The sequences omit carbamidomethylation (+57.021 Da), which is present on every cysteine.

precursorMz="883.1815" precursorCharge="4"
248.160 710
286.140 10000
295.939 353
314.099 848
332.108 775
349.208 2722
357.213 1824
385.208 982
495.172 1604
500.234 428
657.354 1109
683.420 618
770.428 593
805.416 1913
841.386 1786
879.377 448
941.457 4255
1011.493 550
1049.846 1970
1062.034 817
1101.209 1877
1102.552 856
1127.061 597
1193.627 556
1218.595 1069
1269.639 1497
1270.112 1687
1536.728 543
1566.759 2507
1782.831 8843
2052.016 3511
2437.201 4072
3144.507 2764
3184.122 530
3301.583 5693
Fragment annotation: 248.160 (y2); 349.208 (y3); 805.416 (y7); 1218.595 (y11); 1566.759 (y14); 841.386 (y15²⁺); 1782.831 (y16); 941.457 (y17²⁺); 2052.016 (y19); 1062.034 (y20²⁺); 2437.201 (y23); 1269.639 (y24²⁺); 3301.583 (y31); 1101.209 (y31³⁺); 286.140 (b3); 385.208 (b4); 500.234 (b5); 879.377 (b8); 357.213 (a4); 314.099 (int. DSE-H2O); 332.108 (int. DSE); 495.172 (int. DSEY)
Best hit: DIGVDSEYLTGKEAGIVTDSNFGEARPLMDTTK
Match probability: 0.99
Mods: none | Chemical formula: C151H241N39O56S | Precursor error: +1.1 ppm | Matched intensity: 82% | Backbone bonds with an ion: 17 of 32 | Protein match: Aspartokinase (thrA, A0A060HPC4) | Position in protein: 142-174 | Measured neutral mass: 3528.697 Da | Order not shown by the fragments: D1-I2, S6-Y8, G11-E13, G15-I16, S20-F22, G23-R26, P27-D30, T32-K33

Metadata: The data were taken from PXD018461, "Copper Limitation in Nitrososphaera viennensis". Derived from Nitrososphaera viennensis EN76. The sample: strain: EN76; material: cells; treatment: copper limitation (TETA chelator); time: 13 days; extract: TRIzol protein extract. Enzymatic digestion was performed using trypsin. Measured on Q Exactive Plus. The software merged each recognised isotope cluster into one peak at charge 1.